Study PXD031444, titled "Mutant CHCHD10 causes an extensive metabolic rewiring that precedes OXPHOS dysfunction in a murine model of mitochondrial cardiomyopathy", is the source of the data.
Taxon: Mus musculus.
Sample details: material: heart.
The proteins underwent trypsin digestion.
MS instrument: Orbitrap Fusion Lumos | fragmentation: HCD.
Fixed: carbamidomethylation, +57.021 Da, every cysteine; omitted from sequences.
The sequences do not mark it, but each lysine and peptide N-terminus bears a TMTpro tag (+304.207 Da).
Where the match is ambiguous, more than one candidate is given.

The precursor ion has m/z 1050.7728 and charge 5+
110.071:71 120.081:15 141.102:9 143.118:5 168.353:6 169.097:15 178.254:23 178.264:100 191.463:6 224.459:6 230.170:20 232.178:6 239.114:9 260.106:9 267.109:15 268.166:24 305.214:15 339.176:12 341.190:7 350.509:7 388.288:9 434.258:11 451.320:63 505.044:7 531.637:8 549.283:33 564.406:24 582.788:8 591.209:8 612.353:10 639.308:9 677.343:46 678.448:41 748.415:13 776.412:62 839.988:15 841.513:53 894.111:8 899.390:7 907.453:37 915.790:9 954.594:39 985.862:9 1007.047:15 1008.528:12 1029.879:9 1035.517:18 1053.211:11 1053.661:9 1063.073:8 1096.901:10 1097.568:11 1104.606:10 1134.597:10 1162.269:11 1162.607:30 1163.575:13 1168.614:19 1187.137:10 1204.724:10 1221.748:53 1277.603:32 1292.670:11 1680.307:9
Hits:
  EDQVMQQNPPKFDKIEDMAMLTFLHEPAVLYNLK [secure]
PTMs: only the fixed ones | Monoisotopic mass: 5248.8121 Da | Mass error: +3.0 ppm | Stretches of unproven order: P9-D17, M18-A19, T22-E26, P27-A28
Labelled peaks:
Imm-H 110.071
Imm-F 120.081
internal PA-CO 141.102
internal PA 169.097
internal HE-CO 239.114
internal MQ 260.106
internal HE 267.109
internal PAV 268.166
tag ion 305.214
b1 434.258
y1 451.320
b2 549.283
y2 564.406
b3 677.343
y3 678.448
a4 748.415
b4 776.412
y4 841.513
b5 907.453
y5 954.594
b17+++ 985.862
b6 1035.517
b19+++ 1053.211
y6 1053.661
b20+++ 1096.901
b21+++ 1134.597
b7 1163.575
y8-NH3 1204.724
y8 1221.748
b8 1277.603